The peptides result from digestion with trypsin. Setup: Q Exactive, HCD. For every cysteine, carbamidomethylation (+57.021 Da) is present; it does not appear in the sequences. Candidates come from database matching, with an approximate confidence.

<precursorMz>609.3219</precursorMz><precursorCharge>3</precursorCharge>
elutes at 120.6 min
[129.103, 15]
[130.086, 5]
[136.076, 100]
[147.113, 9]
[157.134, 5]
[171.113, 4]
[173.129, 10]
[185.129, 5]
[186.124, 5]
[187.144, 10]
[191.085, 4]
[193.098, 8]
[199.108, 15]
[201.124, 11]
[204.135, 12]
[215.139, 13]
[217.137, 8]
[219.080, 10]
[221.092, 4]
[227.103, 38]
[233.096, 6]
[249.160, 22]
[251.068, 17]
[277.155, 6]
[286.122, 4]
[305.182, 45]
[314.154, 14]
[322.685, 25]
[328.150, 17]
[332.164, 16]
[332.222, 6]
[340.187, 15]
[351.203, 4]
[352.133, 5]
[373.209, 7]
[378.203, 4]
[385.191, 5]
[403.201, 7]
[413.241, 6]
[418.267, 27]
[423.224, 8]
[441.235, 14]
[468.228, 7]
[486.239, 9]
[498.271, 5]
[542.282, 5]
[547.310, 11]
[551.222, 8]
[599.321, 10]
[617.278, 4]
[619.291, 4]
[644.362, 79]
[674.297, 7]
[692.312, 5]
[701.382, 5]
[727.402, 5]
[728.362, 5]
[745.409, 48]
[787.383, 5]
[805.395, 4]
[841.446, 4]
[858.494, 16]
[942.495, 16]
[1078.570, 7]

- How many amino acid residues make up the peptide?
  It contains 17 residues.

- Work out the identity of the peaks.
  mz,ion
147.113,y1
204.135,y2
305.182,y3
418.267,y4
547.310,y5
644.362,y6
322.685,y6++
745.409,y7
373.209,y7++
858.494,y8
1078.570,y10
201.124,b2
332.164,b3
805.395,b8
129.103,y1-H2O
130.086,y1-NH3
186.124,y2-H2O
727.402,y7-H2O
314.154,b3-H2O
498.271,b5-H2O
599.321,b6-H2O
787.383,b8-H2O
173.129,a2
157.134,int(LA-CO)
171.113,int(TP-CO)
185.129,int(LA)
187.144,int(IT-CO)
191.085,int(SM-CO)
193.098,int(GY-CO)
199.108,int(TP)
215.139,int(IT)
219.080,int(SM)
221.092,int(GY)
227.103,int(PE)
233.096,int(TM)
249.160,int(YI-CO)
277.155,int(YI)
328.150,int(TPE)
340.187,int(PEI)
352.133,int(MGY)
378.203,int(YIT)
403.201,int(SMLA)
441.235,int(ITPE)
136.076,immonium Y

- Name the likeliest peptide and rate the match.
  ISMLATMGYITPEITGK [99%]

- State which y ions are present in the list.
  y1, y2, y3, y4, y5, y6, y7, y8 and y10.

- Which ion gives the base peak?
  m/z: 136.076 | Ion: immonium Y | Description: the immonium ion of tyrosine

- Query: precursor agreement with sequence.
  The deviation from the calculated m/z of 609.3195 is +4.0 ppm.

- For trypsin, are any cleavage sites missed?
  Missed cleavages: none.